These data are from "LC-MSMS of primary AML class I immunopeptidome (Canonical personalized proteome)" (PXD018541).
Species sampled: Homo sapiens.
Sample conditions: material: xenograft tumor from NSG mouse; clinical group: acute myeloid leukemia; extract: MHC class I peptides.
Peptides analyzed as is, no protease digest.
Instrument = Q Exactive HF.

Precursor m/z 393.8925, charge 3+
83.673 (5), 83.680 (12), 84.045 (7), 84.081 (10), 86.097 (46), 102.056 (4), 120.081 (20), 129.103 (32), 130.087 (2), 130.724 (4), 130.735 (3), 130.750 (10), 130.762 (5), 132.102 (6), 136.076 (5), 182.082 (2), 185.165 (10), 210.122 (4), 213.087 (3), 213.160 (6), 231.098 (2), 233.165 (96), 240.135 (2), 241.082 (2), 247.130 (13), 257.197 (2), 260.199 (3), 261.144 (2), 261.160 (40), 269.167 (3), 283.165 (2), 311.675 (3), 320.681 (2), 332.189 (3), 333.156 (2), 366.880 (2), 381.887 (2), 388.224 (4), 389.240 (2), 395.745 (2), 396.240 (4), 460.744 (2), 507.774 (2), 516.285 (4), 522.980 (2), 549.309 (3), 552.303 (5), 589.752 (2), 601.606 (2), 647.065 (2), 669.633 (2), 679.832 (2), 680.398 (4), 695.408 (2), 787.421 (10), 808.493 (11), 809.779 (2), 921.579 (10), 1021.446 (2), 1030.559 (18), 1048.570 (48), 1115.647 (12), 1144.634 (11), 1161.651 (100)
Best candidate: EEIKKYEKL
Confidence: very high
Modified residues: none; Molecular formula: C54H90N12O17; Precursor mass error: +0.8 ppm; Share of listed intensity explained: 30%; Cleavages seen: 7 of 8; From protein: Beta-adrenergic receptor kinase 1 (GRK2, P25098); Organism: Homo sapiens; Residues the ladder does not order: none
Ions assigned: y1 at 132.102, y2 at 260.199, y3 at 389.240, y4 at 552.303, y5 at 680.398, y6 at 808.493, y7 at 921.579, b7^2 at 460.744, b8 at 1048.570, y5-NH3^2 at 332.189, y6-H2O^2 at 395.745, y6-NH3^2 at 396.240, b2-H2O at 241.082, b8-H2O at 1030.559, a1 at 102.056, a2 at 231.098, imm E-H2O at 84.045, imm K-NH3 at 84.081, imm L/I at 86.097, imm Y at 136.076